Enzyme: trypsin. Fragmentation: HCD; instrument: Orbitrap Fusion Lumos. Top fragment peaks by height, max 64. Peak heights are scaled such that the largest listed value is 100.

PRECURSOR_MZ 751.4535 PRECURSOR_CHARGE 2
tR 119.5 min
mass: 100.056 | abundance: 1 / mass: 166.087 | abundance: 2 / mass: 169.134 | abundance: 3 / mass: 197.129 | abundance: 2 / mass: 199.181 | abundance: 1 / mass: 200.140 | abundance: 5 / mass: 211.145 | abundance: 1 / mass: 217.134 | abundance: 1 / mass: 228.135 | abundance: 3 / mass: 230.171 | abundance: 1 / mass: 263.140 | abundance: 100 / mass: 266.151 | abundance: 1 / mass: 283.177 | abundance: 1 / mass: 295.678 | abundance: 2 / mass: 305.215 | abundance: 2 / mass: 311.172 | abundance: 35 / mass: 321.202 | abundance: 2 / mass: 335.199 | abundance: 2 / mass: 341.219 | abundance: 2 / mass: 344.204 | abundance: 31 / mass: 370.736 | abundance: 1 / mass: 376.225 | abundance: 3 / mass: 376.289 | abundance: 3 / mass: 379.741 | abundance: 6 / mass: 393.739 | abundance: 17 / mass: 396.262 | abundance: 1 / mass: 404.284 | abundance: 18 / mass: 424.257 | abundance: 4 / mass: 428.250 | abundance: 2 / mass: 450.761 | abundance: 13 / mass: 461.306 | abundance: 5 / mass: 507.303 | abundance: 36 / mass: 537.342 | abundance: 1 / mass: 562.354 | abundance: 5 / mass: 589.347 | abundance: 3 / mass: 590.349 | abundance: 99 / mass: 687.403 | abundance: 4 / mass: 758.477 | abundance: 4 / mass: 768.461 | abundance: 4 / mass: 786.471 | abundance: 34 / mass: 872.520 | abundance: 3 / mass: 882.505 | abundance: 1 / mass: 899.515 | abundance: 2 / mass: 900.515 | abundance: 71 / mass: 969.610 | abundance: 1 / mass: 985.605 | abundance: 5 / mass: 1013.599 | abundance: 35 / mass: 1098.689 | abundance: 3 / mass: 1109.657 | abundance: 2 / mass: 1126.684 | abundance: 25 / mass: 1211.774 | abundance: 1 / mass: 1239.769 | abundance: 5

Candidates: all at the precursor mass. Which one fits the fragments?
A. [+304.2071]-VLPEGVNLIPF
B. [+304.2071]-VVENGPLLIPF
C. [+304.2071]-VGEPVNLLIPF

The answer is C.

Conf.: near certain
Peak assignments:
y(1) 166.087
internal PV-CO 169.134
internal PV 197.129
internal NL-CO 200.140
internal IP 211.145
internal NL 228.135
y(2) 263.140
tag ion 305.215
internal PVN 311.172
internal NLL 341.219
y(3) 376.225
a(1) 376.289
b(1) 404.284
internal PVNL 424.257
b(2) 461.306
internal PVNLL 537.342
a(3) 562.354
b(3) 590.349
b(4) 687.403
a(5) 758.477
b(5)-H2O 768.461
b(5) 786.471
a(6) 872.520
b(6)-H2O 882.505
b(6) 900.515
a(7) 985.605
b(7) 1013.599
a(8) 1098.689
b(8)-NH3 1109.657
b(8) 1126.684
a(9) 1211.774
b(9) 1239.769